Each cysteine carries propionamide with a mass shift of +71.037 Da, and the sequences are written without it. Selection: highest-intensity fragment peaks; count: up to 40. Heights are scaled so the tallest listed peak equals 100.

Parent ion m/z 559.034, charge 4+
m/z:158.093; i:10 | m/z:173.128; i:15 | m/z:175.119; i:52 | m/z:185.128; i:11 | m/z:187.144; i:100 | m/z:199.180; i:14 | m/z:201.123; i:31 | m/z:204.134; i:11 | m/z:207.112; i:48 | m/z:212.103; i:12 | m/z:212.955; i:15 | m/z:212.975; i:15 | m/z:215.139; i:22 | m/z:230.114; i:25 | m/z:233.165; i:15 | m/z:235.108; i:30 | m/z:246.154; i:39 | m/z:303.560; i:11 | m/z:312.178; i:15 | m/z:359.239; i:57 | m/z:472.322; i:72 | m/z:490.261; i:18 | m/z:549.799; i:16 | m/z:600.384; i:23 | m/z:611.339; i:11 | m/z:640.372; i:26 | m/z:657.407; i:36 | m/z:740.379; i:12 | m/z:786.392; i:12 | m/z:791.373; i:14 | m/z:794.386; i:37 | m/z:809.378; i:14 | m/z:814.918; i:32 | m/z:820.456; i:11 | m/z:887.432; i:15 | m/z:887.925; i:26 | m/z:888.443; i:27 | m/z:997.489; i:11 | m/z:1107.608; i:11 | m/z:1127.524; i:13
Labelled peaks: 175.119 = y1, 246.154 = y2, 359.239 = y3, 472.322 = y4, 600.384 = y5, 657.407 = y6, 820.456 = y7, 1107.608 = y10, 814.918 = y15++, 230.114 = b3, 490.261 = b5, 997.489 = b10, 158.093 = y1-NH3, 640.372 = y6-NH3, 212.103 = b3-H2O, 173.128 = internal-SL-CO, 185.128 = internal-LA, 201.123 = internal-SL, 207.112 = internal-SF-CO, 235.108 = internal-SF
Proposed peptide: AASFLDPGTHESLSYGQLLAR - fairly confident
Modifications: none; Theoretical neutral mass: 2232.1175 Da; Intensity explained: 58%; Backbone bonds with an ion: 12 of 20; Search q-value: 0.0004; Protein match: Epiplakin 1 (EPPK1, A0A3Q1LMV9); Location: 434-454; Species: Bos taurus; Neutral mass: 2232.107 Da; Order not shown by the fragments: A1-S3, F4-L5, P7-H10, S12-S14

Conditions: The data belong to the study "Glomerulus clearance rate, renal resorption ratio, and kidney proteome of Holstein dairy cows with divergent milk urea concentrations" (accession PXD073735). organism=Bos taurus. Recorded for this sample: strain: German Holstein; material: kidney cortex and medulla; medium: total mixed ration, 15% crude protein. The proteins underwent trypsin digestion. Spectra were acquired on Q Exactive HF.